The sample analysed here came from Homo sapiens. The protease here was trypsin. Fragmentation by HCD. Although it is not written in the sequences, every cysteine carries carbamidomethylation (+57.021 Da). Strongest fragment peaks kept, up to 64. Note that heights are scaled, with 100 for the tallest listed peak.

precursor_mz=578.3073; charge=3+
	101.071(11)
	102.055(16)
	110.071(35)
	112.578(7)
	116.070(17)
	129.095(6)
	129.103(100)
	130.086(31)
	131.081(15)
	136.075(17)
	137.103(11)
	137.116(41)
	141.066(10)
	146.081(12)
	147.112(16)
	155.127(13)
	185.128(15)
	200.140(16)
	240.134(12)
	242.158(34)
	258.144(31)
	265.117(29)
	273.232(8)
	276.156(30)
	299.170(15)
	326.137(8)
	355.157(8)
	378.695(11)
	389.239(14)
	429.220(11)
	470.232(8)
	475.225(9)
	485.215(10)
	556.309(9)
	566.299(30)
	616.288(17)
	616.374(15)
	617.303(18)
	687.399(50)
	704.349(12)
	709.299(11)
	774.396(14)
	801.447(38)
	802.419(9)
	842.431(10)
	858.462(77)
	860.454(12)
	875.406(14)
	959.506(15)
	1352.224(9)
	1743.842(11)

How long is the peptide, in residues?
Its length is 16 residues.

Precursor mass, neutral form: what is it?
It is 1731.900 Da, since (m/z − 1.00728) × 3 gives that value.

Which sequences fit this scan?
AKKEESTTGNANLLEK (99%)

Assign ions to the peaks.
102.06 -> Imm-E; 129.10 -> y1-H2O; 130.09 -> y1-NH3; 147.11 -> y1; 200.14 -> b2; 258.14 -> y2-H2O; 276.16 -> y2; 299.17 -> internal ANL; 378.70 -> b7-H2O++; 389.24 -> y3; 429.22 -> b8-H2O++; 616.29 -> b12++; 616.37 -> y5; 687.40 -> y6; 774.40 -> b7; 801.45 -> y7; 858.46 -> y8; 959.51 -> y9

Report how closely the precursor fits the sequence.
Since the calculated m/z is 578.3074, the error works out to -0.1 ppm.

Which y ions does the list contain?
y1, y2, y3, y5, y6, y7, y8 and y9.

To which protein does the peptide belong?
Nucleolar protein 8 (NOL8, Q76FK4), residues 104 to 119.